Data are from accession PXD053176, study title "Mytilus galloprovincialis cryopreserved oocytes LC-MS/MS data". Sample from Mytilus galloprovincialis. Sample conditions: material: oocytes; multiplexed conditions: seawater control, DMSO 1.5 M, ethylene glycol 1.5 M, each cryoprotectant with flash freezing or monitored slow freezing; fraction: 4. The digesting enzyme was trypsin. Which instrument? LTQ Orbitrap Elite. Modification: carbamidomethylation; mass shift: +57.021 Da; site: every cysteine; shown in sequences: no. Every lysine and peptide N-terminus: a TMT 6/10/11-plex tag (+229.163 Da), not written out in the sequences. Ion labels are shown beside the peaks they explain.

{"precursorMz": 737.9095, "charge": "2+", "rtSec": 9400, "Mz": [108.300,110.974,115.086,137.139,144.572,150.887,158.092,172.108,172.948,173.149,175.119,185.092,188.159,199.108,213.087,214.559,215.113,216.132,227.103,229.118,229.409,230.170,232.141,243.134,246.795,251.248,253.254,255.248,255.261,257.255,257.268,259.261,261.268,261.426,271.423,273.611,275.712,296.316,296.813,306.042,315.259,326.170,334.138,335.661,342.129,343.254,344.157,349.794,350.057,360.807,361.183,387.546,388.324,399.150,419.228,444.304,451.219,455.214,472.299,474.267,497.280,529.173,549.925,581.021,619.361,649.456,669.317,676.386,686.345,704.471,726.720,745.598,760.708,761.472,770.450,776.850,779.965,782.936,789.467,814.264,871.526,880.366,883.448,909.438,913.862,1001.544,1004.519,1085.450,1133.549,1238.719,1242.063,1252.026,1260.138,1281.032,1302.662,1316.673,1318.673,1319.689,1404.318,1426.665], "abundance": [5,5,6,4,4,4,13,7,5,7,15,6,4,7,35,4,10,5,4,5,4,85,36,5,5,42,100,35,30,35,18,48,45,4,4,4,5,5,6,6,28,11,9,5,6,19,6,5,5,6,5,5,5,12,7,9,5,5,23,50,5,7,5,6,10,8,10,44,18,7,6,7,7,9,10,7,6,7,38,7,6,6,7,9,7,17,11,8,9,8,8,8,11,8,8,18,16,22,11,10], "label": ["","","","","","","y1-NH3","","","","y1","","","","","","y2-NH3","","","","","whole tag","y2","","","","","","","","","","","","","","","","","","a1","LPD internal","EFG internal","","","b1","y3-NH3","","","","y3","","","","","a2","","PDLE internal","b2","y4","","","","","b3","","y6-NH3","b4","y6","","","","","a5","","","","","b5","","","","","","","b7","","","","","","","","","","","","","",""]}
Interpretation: IEFGLPDLEGR (0.99)
Modifications: only the fixed ones | Monoisotopic mass: 1473.8030 Da | Precursor mass error: +1.0 ppm | Intensity explained: 35% | Backbone bonds with an ion: 9 of 10 | Source protein: 26S proteasome regulatory subunit 7 (MGAL_10B022921, A0A8B6D816) | Residues: 364-374 | Species: Mytilus galloprovincialis | Measured neutral mass: 1473.804 Da